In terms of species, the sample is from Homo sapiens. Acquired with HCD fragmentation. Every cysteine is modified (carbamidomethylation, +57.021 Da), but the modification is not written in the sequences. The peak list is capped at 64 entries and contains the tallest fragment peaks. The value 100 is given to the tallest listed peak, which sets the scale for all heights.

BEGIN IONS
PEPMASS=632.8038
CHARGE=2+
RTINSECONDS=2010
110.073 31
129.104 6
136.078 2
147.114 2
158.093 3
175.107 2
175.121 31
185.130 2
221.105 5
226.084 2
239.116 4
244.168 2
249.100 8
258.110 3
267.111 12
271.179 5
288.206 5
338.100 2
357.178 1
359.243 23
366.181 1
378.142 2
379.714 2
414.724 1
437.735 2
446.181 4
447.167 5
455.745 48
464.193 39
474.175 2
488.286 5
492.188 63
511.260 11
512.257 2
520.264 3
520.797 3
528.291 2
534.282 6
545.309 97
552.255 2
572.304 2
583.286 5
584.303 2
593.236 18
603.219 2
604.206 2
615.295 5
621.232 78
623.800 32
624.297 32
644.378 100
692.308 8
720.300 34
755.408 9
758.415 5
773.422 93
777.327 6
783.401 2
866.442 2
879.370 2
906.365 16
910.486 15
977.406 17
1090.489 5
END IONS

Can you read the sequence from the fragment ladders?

At charge 2+, a precursor m/z of 632.8038 gives a neutral mass of 1263.593 Da.

y ladder from the C-terminus, baseline water + proton = 19.018:
y1 175.121: +156.103 = R
y2 288.206: +113.085 = L/I
y3 359.243: +71.037 = A
y4 488.286: +129.043 = E
y5 545.309: +57.023 = G
y6 644.378: +99.069 = V
y7 773.422: +129.044 = E
y8 910.486: +137.064 = H
Step from the final y ion to the whole peptide (MH+): 354.11 = an unread stretch

The b series goes from the N-terminus, and its starting value is a proton (1.007):
b? 226.084: +225.077 = an unread stretch
b? 492.188: +266.104 = a gap consistent with E + H
b? 621.232: +129.044 = E
b? 720.300: +99.068 = V
b? 777.327: +57.027 = G
b? 906.365: +129.038 = E
b? 977.406: +71.041 = A
b? 1090.489: +113.083 = L/I
Gap from the last b ion to MH+ - H2O: 156.10 = R

Joining the ladders at b 226.084 and y 910.486: 129.04 = E

The steps fix [225.077 Da]EHEVGEALR, where a mass stands for residues that they leave open. Read L as L or I.

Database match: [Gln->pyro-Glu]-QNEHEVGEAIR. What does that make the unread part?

225.077: [Gln->pyro-Glu]-QN, 225.075 by calculation
Its calculated mass is 1263.584 Da, and the precursor gives 1263.593.

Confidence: 99%
Interpreted peaks: 110.073 [immonium H], 158.093 [y1-NH3], 175.121 [y1], 185.130 [internal AI], 226.084 [b2], 239.116 [internal EH-CO], 249.100 [internal EH-H2O], 258.110 [internal GEA], 267.111 [internal EH], 271.179 [y2-NH3], 288.206 [y2], 338.100 [b3-NH3], 357.178 [internal VGEA], 359.243 [y3], 366.181 [internal HEV], 455.745 [y8^2+], 464.193 [a4], 474.175 [b4-H2O], 488.286 [y4], 492.188 [b4], 511.260 [y9-H2O^2+], 520.264 [y9^2+], 545.309 [y5], 593.236 [a5], 603.219 [b5-H2O], 604.206 [b5-NH3], 621.232 [b5], 623.800 [precursor-H2O^2+], 624.297 [precursor-NH3^2+], 644.378 [y6], 692.308 [a6], 720.300 [b6], 755.408 [y7-H2O], 773.422 [y7], 777.327 [b7], 906.365 [b8], 910.486 [y8], 977.406 [b9], 1090.489 [b10]